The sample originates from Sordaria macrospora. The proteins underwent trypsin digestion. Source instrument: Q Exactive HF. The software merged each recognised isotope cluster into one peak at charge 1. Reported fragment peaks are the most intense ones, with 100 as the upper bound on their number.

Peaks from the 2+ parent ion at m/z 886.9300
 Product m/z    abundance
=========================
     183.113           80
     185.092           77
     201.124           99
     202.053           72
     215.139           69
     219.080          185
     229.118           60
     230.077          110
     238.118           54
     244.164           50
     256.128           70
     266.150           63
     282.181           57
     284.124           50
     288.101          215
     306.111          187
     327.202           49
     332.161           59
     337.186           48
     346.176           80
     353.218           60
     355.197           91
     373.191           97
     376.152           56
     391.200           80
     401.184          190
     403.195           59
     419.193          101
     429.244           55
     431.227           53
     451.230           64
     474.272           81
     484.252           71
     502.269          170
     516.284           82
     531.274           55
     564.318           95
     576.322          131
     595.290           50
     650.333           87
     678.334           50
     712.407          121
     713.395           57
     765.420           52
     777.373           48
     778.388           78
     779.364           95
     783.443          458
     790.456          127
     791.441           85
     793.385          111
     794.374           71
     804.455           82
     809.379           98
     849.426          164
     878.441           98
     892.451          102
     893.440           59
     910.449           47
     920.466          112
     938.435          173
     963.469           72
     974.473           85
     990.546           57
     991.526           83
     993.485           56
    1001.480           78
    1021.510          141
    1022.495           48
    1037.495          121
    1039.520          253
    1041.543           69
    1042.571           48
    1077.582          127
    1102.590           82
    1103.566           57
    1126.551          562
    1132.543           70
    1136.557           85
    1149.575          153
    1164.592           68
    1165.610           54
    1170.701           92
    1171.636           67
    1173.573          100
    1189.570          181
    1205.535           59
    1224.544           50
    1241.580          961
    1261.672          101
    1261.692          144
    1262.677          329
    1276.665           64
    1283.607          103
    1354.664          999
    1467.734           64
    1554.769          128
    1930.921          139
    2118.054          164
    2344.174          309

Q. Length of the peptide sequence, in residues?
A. 15 amino acid residues.

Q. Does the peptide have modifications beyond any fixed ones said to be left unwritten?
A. Yes, this peptide carries oxidation on M2 and deamidation on N6.

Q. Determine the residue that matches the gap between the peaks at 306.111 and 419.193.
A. It works out to 113.082, which fits leucine or isoleucine (L/I) (residue mass 113.084).

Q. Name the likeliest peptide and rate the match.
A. AM[Oxidation]SILN[Deamidated]SFVNDIFER
ID confidence: 0.99

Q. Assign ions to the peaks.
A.
ion	m/z
b2	219.080
b3-H2O	288.101
b3	306.111
b4-CH4SO	355.197
a4	391.200
b4-H2O	401.184
b4	419.193
y3	451.230
y4	564.318
y6	793.385
y7	892.451
y8-H2O	1021.510
y8-NH3	1022.495
y8	1039.520
y9	1126.551
y10-NH3	1224.544
y10	1241.580
y11	1354.664
y12	1467.734
y13	1554.769